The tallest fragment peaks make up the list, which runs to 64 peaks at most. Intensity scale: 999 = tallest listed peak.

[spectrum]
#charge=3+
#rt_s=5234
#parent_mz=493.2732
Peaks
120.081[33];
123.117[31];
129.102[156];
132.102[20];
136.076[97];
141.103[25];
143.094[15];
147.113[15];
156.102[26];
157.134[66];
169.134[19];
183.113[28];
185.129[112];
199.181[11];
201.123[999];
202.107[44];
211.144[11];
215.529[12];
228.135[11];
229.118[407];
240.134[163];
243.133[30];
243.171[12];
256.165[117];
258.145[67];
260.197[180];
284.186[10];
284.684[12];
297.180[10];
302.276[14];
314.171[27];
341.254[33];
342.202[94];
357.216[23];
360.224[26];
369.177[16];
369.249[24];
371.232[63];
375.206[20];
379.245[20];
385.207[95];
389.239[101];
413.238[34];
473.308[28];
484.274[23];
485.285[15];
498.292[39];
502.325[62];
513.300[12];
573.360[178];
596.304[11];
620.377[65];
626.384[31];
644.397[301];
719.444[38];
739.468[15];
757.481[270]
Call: GGPVGDLYVFLNVK (prob. 90%)
Formula: C70H108N16O19; Mass error: +0.1 ppm; Explained intensity: 11%; Source protein: Heat shock protein 40 (Hsp, D8LFN1); Position in protein: 346-359; Species: Ectocarpus siliculosus; Observed mass: 1476.798 Da
Identified fragments: 129.102 y1-H2O, 136.076 immonium Y, 620.377 y5, 719.444 y6, 120.081 immonium F, 473.308 y4, 360.224 y3, 147.113 y1, 596.304 b7

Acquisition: organism=Ectocarpus siliculosus. Sample details: strain: Ec32; material: histones from isolated nuclei; extract: acid-extracted histones, SDS-PAGE gel band, protease digest. The protease here was trypsin. For these measurements the instrument was Q Exactive HF-X and fragmentation was done by HCD.